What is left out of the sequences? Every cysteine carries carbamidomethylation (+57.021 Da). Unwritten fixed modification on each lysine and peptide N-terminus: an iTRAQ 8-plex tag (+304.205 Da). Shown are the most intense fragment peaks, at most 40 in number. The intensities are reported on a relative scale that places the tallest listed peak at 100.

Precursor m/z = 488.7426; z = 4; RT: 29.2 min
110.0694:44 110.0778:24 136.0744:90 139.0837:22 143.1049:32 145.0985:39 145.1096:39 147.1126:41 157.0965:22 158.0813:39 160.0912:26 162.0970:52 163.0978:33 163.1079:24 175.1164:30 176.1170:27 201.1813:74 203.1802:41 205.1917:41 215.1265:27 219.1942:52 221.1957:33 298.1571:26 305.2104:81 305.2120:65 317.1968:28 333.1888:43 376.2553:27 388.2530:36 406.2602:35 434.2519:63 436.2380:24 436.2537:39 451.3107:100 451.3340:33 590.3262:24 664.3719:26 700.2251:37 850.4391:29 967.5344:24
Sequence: MVEEGHFAAEDVASR - 90%
Mods: only the fixed ones; Calculated monoisotopic mass: 1950.9412 Da; Precursor mass error: +0.0 ppm; Share of listed intensity explained: 17%; Cleavages seen: 5 of 14; From protein: Spectrin alpha, erythrocytic 1 (SPTA1, A0ABI7X0K1); Organism: Felis catus; Precursor neutral mass: 1950.941 Da; Residues whose order the peaks leave open: V2-E3, E4-G5, H6-V12, A13-S14
Fragment matches:
110.0694 44 imm H
110.0778 24 unassigned
136.0744 90 unassigned
139.0837 22 unassigned
143.1049 32 unassigned
145.0985 39 unassigned
145.1096 39 unassigned
147.1126 41 unassigned
157.0965 22 unassigned
158.0813 39 unassigned
160.0912 26 unassigned
162.0970 52 unassigned
163.0978 33 unassigned
163.1079 24 unassigned
175.1164 30 y1
176.1170 27 unassigned
201.1813 74 unassigned
203.1802 41 unassigned
205.1917 41 unassigned
215.1265 27 unassigned
219.1942 52 unassigned
221.1957 33 unassigned
298.1571 26 unassigned
305.2104 81 unassigned
305.2120 65 whole tag
317.1968 28 unassigned
333.1888 43 y3
376.2553 27 unassigned
388.2530 36 unassigned
406.2602 35 unassigned
434.2519 63 unassigned
436.2380 24 unassigned
436.2537 39 b1
451.3107 100 unassigned
451.3340 33 unassigned
590.3262 24 unassigned
664.3719 26 b3
700.2251 37 unassigned
850.4391 29 b5
967.5344 24 unassigned

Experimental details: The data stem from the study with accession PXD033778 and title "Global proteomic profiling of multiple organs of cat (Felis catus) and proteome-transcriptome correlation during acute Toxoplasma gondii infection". The sample originates from Felis catus. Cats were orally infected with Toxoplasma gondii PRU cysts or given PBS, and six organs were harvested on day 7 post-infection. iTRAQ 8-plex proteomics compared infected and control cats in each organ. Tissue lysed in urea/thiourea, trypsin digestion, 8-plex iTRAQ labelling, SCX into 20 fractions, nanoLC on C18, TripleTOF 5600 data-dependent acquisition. The proteins had been digested by trypsin. Acquisition instrument: TripleTOF 5600.